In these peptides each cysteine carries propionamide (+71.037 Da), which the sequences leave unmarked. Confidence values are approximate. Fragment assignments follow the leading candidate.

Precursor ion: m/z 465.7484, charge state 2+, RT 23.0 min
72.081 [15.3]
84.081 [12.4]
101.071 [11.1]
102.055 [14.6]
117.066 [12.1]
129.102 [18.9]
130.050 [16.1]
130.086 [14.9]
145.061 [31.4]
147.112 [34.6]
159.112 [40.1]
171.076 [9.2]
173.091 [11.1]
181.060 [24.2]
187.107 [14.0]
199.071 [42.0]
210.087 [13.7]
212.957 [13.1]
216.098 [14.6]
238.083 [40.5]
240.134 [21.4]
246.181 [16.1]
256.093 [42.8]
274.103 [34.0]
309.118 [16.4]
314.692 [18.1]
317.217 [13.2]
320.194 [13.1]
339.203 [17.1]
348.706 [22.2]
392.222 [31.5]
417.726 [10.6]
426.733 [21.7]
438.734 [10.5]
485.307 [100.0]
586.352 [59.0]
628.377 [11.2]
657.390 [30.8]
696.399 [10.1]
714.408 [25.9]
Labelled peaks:
ion	m/z
V immonium	72.081
K-NH3 immonium	84.081
a1	102.055
int SG-CO	117.066
y1-H2O	129.102
b1	130.050
y1-NH3	130.086
int SG	145.061
y1	147.112
int AT	173.091
b2-H2O	199.071
int SGA	216.098
int PAA	240.134
y2	246.181
b3-H2O	256.093
b3	274.103
y3	317.217
y7-H2O^2	320.194
int PAAV	339.203
y8-H2O^2	348.706
y9-H2O^2	392.222
y5	485.307
y6	586.352
y7	657.390
y8-H2O	696.399
y8	714.408
What it could be:
* [+42.0106]-SSGATPAAVK (confidence 0.99)
Modified residues: acetylation on the N-terminus | Error: +0.5 ppm | Share of listed intensity explained: 73% | Backbone bonds with an ion: 8 of 9 | Observed mass: 929.482 Da

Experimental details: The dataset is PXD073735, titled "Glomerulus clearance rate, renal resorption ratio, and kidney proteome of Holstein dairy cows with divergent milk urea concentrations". Sampled organism(s): Bos taurus. Proteolytic enzyme: trypsin. Instrument for these spectra: Q Exactive HF.